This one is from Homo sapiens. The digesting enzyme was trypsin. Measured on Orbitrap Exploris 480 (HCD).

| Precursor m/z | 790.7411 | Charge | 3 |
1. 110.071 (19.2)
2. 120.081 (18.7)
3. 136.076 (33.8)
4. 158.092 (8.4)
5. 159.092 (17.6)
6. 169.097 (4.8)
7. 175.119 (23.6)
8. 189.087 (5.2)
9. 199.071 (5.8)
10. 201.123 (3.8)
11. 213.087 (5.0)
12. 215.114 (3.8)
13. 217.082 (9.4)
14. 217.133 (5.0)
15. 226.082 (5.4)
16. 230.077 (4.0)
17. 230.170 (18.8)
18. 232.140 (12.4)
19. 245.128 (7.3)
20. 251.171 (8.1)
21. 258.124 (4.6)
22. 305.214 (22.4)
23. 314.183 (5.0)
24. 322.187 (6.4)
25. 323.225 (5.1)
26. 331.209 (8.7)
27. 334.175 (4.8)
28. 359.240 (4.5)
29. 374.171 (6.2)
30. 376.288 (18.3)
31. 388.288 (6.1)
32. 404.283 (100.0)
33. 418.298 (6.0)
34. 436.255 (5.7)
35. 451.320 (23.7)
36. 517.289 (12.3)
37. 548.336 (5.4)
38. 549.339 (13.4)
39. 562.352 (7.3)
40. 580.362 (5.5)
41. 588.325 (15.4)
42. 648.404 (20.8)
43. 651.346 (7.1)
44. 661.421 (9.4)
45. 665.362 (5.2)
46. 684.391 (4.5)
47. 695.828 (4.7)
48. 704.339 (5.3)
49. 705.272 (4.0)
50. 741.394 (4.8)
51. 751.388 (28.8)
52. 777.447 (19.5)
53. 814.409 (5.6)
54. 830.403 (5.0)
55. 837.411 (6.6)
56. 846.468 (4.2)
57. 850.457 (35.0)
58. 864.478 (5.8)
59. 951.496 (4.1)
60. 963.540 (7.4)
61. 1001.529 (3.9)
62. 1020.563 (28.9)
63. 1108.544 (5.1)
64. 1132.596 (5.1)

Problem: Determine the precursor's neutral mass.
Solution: 2369.201 Da; that is (m/z − 1.00728) times 3.

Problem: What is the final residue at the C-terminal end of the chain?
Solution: R, that is, arginine.

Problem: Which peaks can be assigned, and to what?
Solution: 175.119 = y1 +R; 232.140 = y2 +G; 331.209 = y3 +V; 517.289 = y4 +W; 588.325 = y5 +A; 751.388 = y6 +Y; 850.457 = y7 +V; 963.540 = y8 +I; 1020.563 = y9 +G; 404.283 = b1 +[+304.2071]-V; 648.404 = b3 +PF; 777.447 = b4 +E; 864.478 = b5 +S; 1108.544 = b7 +ED; 158.092 = y1-17; 215.114 = y2-17; 314.183 = y3-17; 846.468 = b5-18; 376.288 = a1; 189.087 = int. ES-28; 199.071 = int. ES-18; 217.082 = int. ES; 217.133 = int. PF-28; 230.077 = int. DN; 245.128 = int. PF; 258.124 = int. AW; 334.175 = int. VYA; 374.171 = int. PFE; 705.272 = int. PFESED; 120.081 = imm(F); 136.076 = imm(Y); 159.092 = imm(W); 305.214 = tag ion

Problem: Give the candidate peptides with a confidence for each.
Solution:
1) [+304.2071]-VPFESEDNQGIVYAWVGR (confidence 0.99)
Another precursor seems to contribute: [+304.2071]-MSQYLESM[+15.9949]QIGDTIEFR, charge 3, m/z 790.05; its peaks: 322.187 = y2; 651.346 = b3; 665.362 = y5; 814.409 = b4; 837.411 = y7